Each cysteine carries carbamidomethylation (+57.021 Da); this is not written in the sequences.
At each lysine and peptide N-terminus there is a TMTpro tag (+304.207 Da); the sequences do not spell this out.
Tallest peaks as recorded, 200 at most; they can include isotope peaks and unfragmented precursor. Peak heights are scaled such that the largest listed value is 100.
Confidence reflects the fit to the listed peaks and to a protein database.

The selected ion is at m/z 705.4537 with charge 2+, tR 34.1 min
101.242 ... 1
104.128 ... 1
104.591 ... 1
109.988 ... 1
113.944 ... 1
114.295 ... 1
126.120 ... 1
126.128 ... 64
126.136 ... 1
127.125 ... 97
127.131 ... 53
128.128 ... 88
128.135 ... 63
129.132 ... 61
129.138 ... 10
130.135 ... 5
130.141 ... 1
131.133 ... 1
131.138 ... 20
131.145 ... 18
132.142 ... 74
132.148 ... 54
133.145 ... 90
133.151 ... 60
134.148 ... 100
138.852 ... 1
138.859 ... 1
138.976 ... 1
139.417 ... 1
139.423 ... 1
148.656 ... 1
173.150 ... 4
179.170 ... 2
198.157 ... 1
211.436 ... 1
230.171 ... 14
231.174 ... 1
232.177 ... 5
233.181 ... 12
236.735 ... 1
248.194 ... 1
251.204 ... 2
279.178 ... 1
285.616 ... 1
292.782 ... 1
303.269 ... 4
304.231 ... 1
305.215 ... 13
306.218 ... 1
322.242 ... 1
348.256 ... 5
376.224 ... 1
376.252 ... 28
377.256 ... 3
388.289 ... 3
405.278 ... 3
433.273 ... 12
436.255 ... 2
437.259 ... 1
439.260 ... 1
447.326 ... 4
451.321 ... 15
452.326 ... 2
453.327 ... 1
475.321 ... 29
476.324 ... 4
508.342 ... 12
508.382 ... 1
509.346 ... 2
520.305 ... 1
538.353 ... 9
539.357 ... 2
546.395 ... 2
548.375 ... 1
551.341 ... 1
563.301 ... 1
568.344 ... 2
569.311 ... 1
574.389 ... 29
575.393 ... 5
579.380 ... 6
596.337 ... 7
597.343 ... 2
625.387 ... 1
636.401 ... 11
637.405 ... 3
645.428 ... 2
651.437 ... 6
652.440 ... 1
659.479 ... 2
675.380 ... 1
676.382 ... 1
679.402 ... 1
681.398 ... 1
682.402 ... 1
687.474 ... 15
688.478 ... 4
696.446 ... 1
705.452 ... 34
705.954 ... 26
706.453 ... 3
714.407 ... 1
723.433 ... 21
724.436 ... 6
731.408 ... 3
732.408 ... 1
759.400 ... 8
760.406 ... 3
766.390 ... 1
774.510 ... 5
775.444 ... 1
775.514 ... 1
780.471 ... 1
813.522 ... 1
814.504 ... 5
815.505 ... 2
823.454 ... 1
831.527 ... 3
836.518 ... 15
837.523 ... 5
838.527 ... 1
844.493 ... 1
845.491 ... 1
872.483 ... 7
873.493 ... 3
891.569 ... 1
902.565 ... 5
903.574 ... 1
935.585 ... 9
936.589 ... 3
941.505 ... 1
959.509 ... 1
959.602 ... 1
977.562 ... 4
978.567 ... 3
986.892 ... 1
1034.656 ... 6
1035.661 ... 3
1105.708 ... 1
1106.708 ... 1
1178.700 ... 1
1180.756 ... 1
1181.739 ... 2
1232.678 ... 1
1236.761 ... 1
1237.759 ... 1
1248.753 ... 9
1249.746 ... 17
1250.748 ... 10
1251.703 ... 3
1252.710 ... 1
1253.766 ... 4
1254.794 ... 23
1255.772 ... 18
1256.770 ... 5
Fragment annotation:
ion	m/z
tag reporter	126.120
tag reporter	126.128
tag reporter	126.136
tag reporter	127.125
tag reporter	127.131
tag reporter	128.128
tag reporter	128.135
tag reporter	129.132
tag reporter	129.138
tag reporter	130.135
tag reporter	130.141
tag reporter	131.133
tag reporter	131.138
tag reporter	131.145
tag reporter	132.142
tag reporter	132.148
tag reporter	133.145
tag reporter	133.151
tag reporter	134.148
whole tag	305.215
whole tag M+1	306.218
a1+	348.256
b1+	376.252
b1+ M+1	377.256
a2+	447.326
y1+	451.321
y1+ M+1	452.326
y1+ M+2	453.327
b2+	475.321
b2+ M+1	476.324
y2+	508.342
y2+ M+1	509.346
a3+	546.395
b3+	574.389
b3+ M+1	575.393
y3+	579.380
y4+	636.401
y4+ M+1	637.405
a4+	659.479
b4+	687.474
b4+ M+1	688.478
precursor-H2O++	696.446
precursor++	705.452
precursor++ M+1	705.954
precursor++ M+2	706.453
y5+	723.433
y5+ M+1	724.436
b5+	774.510
b5+ M+1	775.514
b6-H2O+	813.522
b6+	831.527
y6+	836.518
y6+ M+1	837.523
y6+ M+2	838.527
b7+	902.565
b7+ M+1	903.574
y7+	935.585
y7+ M+1	936.589
y8+	1034.656
y8+ M+1	1035.661
Sequence: AVVISGAGK
Reliability: 99%
Calculated monoisotopic mass: 1408.8899 Da; Backbone bonds with an ion: 8 of 8; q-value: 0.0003; From protein: Delta(3,5)-Delta(2,4)-dienoyl-CoA isomerase, mitochondrial (ECH1, Q13011); Residues whose order the peaks leave open: none

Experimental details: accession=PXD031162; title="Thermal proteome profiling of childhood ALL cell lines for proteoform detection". Derived from Homo sapiens. Conditions of this sample: material: cells; health: childhood B cell precursor acute lymphoblastic leukemia; extract: soluble protein after heat treatment; fraction: 57. Proteolytic enzyme: trypsin. Instrument: Q Exactive HF (fragmentation by HCD).